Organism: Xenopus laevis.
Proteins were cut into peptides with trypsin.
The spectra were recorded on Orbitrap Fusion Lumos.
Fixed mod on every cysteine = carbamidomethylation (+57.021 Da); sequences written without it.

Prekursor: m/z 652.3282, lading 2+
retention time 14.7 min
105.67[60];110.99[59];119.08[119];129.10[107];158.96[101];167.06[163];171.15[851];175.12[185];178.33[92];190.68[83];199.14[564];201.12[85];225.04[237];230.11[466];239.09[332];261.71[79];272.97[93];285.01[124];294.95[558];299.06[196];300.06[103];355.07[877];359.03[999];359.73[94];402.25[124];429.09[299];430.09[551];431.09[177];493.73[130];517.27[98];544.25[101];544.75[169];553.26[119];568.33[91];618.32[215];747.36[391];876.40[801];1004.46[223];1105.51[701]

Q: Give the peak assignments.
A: y1 (175.12) | y3 (402.25) | y4 (517.27) | y5 (618.32) | y6 (747.36) | y7 (876.40) | y8 (1004.46) | y9 (1105.51) | y9++ (553.26) | b2 (199.14) | y8-H2O++ (493.73) | y9-H2O++ (544.25) | y9-NH3++ (544.75) | a2 (171.15) | int(VT) (201.12) | int(TQ) (230.11)

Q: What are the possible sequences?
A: VVTQEETDNLR, 99%

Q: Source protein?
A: E3 ubiquitin-protein ligase RNF213 isoform X1 (LOC108699444, A0A8J1LJB5), residues 4431 to 4441 (other genes whose proteins hold it: 1).

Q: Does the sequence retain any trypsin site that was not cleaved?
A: Missed sites: 0.

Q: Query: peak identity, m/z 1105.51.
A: It is y9 at m/z 1105.51: the last 9 residues (TQEETDNLR), charge 1+.

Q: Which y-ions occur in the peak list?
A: y1, y3, y4, y5, y6, y7, y8 and y9.